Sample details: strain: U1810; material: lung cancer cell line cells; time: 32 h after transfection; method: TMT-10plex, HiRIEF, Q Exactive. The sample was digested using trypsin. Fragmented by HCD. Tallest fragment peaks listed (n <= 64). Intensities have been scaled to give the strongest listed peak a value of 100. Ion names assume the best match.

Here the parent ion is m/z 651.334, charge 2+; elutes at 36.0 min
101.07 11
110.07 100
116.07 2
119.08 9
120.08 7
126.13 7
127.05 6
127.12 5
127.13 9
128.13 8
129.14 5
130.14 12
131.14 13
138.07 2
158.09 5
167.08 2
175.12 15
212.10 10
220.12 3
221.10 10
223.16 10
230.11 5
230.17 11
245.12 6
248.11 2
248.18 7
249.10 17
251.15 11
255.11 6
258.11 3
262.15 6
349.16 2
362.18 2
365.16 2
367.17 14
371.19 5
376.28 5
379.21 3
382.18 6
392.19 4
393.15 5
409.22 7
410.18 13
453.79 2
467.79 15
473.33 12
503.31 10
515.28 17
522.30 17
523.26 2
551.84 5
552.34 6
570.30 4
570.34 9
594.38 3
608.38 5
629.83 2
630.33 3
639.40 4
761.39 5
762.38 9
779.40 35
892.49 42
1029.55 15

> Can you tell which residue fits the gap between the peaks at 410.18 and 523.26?
The residue matching the gap of 113.08 is leucine or isoleucine (L/I), residue mass 113.08.

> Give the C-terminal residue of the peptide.
R (arginine).

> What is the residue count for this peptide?
The peptide is 10 residues long.

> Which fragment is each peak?
- y(1) +R, 175.12
- y(2) +S, 262.15
- y(3) +F, 409.22
- y(4) +L, 522.30
- y(6) +QE, 779.40
- y(7) +L, 892.49
- y(8) +H, 1029.55
- y(8)++, 515.28
- b(3) +(+43.01)-TQH, 410.18
- b(4) +L, 523.26
- y(1)-NH3, 158.09
- y(3)-NH3, 392.19
- y(6)-H2O, 761.39
- y(6)-NH3, 762.38
- y(9)-H2O++, 570.30
- b(2)-H2O, 255.11
- b(3)-NH3, 393.15
- a(2), 245.12
- a(3), 382.18
- HL-CO internal, 223.16
- QE-CO internal, 230.11
- HL internal, 251.15
- QE internal, 258.11
- LQE internal, 371.19
- QHL internal, 379.21
- Q immonium, 101.07
- H immonium, 110.07
- F immonium, 120.08

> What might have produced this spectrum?
(+43.01)-TQHLQELFSR
Conf.: 99%

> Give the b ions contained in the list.
b3 and b4.

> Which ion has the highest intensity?
m/z 110.07 = H immonium; the immonium ion of histidine.

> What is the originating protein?
Probable ATP-dependent RNA helicase DDX20 (DDX20, Q9UHI6), residues 297 to 306.

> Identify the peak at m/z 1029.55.
m/z 1029.55 is labelled y(8), which refers to the last 8 residues (HLQELFSR), charge 1+.